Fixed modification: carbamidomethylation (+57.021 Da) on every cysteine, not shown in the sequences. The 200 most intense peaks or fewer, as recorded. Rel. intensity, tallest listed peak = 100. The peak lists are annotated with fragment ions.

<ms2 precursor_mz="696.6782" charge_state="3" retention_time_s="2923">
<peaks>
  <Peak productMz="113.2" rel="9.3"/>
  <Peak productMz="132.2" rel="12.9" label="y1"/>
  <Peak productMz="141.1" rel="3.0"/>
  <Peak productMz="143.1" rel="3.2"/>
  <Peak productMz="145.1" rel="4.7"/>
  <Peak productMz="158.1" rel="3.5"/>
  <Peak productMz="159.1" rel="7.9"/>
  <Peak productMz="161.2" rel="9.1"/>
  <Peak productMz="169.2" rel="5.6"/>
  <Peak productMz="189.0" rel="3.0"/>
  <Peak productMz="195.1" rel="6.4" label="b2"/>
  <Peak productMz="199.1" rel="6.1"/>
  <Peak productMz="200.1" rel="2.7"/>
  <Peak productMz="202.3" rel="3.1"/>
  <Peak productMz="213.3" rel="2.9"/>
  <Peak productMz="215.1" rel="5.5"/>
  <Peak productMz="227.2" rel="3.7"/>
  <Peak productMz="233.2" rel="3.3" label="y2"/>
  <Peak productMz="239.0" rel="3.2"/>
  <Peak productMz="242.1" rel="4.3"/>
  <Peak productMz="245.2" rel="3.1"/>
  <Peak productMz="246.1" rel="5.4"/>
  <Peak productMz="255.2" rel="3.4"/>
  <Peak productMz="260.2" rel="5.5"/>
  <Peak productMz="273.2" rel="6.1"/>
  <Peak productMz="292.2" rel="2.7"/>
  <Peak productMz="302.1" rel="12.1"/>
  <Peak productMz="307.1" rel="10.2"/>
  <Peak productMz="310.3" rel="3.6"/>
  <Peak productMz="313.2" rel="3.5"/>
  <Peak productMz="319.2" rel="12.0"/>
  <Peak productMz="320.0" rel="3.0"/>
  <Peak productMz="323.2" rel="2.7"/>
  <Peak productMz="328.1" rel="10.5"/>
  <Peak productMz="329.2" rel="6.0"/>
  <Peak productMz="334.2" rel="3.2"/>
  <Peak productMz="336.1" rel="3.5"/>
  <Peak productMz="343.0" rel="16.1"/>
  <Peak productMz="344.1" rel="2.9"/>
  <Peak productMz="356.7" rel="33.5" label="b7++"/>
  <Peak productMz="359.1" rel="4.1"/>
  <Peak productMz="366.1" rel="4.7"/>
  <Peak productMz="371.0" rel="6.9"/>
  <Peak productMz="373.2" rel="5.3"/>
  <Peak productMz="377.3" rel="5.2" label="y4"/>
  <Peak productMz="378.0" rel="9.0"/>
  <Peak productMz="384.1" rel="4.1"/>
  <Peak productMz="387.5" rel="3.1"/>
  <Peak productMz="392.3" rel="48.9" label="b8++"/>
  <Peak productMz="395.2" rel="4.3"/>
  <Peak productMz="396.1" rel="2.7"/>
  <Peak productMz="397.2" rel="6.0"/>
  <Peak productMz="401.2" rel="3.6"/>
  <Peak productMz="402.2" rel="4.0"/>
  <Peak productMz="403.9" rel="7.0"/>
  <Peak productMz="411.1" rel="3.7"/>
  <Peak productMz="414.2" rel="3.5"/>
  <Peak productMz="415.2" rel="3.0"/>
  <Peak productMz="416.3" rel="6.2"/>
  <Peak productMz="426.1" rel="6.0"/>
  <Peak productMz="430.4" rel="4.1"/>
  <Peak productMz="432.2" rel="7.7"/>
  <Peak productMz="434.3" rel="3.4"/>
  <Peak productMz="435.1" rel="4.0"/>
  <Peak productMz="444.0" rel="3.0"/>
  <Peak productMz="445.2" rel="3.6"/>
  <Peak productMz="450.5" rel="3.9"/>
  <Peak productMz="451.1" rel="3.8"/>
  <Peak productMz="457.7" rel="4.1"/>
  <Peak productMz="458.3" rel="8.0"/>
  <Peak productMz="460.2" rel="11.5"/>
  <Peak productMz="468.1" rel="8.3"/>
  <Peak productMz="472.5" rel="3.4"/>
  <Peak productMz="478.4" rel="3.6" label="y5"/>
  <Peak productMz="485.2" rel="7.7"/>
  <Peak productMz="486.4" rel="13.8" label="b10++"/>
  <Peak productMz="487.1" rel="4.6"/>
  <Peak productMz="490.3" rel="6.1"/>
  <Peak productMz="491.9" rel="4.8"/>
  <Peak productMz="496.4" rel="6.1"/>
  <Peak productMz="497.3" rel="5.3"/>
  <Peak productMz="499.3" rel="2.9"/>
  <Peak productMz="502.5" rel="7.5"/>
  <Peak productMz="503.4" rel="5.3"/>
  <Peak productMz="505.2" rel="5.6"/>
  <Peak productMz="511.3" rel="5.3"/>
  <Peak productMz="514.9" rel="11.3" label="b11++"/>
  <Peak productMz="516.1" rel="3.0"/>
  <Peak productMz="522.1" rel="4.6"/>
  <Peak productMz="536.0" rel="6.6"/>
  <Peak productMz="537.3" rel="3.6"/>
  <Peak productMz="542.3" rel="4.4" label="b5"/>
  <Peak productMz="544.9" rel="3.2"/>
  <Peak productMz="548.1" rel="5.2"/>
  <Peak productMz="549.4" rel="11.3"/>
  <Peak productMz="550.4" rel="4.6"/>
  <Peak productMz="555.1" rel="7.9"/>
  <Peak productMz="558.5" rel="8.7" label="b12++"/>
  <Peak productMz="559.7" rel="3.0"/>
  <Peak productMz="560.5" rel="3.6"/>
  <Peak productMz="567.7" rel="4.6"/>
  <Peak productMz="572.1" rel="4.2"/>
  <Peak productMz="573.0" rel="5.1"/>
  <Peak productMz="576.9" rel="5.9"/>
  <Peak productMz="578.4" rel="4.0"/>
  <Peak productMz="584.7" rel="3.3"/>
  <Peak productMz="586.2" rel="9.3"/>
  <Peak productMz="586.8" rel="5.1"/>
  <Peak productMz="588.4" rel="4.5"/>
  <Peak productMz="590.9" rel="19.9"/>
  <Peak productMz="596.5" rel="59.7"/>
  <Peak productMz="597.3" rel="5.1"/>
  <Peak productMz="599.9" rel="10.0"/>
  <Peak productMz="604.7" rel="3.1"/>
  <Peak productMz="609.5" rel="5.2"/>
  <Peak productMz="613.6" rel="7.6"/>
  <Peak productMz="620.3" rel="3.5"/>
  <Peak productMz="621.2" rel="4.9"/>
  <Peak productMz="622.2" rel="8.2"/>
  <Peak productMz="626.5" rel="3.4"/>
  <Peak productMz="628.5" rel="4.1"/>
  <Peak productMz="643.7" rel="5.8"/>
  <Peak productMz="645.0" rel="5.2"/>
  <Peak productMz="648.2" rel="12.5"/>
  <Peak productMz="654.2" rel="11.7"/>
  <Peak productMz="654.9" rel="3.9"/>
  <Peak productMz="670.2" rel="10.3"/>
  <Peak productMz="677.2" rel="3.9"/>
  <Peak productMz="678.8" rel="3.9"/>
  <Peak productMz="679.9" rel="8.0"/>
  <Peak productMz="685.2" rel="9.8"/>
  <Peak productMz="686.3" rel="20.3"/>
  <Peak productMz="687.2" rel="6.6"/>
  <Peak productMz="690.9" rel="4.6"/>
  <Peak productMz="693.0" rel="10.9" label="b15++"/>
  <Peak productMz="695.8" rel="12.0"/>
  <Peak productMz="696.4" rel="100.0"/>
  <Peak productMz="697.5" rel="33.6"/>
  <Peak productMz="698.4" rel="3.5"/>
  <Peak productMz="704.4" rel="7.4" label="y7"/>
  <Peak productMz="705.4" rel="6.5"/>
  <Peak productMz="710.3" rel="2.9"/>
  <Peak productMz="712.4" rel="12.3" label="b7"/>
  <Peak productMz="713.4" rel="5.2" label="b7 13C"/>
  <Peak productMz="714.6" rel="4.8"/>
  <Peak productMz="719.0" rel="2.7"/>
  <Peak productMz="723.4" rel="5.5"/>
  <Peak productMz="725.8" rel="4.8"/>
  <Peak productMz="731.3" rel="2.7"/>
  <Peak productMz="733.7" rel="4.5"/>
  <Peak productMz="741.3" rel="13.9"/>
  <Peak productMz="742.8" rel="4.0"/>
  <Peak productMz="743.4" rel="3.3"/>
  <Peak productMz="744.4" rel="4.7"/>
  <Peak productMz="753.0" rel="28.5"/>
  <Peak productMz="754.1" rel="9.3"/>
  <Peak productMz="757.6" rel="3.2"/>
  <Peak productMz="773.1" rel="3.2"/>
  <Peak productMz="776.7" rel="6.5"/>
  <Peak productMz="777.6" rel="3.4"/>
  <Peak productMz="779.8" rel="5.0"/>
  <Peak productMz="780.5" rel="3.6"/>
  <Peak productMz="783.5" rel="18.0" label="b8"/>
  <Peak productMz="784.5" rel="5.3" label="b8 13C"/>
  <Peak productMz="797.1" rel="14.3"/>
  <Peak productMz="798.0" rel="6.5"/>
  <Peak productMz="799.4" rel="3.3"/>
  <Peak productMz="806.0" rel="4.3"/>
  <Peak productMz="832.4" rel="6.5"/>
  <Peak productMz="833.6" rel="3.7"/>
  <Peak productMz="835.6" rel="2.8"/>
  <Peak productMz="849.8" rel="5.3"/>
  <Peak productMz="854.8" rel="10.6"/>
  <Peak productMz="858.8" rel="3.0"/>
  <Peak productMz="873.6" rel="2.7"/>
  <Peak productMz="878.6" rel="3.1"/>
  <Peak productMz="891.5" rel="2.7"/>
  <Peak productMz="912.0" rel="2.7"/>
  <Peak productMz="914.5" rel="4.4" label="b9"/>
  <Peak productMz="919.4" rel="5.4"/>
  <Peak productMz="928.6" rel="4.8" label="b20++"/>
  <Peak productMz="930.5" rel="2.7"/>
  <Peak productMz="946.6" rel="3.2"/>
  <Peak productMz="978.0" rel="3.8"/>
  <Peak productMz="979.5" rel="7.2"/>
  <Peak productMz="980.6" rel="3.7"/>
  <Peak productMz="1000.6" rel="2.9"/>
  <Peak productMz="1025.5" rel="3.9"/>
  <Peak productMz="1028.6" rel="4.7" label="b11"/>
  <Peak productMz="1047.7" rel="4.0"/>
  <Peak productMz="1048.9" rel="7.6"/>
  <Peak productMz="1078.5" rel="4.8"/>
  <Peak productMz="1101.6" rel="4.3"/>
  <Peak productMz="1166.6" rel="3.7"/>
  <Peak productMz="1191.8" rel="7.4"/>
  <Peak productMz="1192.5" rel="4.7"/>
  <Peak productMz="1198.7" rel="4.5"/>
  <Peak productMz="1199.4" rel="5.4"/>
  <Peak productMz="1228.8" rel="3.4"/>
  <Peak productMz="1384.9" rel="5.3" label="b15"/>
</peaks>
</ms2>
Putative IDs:
#1 HGHPIAVAMGGSTPAPETSGTL (99%)
Elemental formula: C89H142N26O30S
Share of listed intensity explained: 16%
Bonds covered: 13 of 21
Protein match: 1-acyl-sn-glycerol-3-phosphate acyltransferase (BK022_10400, A0A1S1P637)
Position in protein: 242-263
Protein's organism: Methylorubrum extorquens
Residues whose order the peaks leave open: H1-G2, H3-I5, A6-V7, T13-A15, P16-E17, S19-G20

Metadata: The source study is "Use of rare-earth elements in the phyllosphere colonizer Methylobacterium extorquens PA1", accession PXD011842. The sample material stems from Methylorubrum extorquens PA1. The sample: strain: PA1; material: bacterial cells. Proteins were digested with trypsin. Instrument: Orbitrap Fusion, HCD. Fragments were measured at unit resolution, so match them within 0.5 m/z.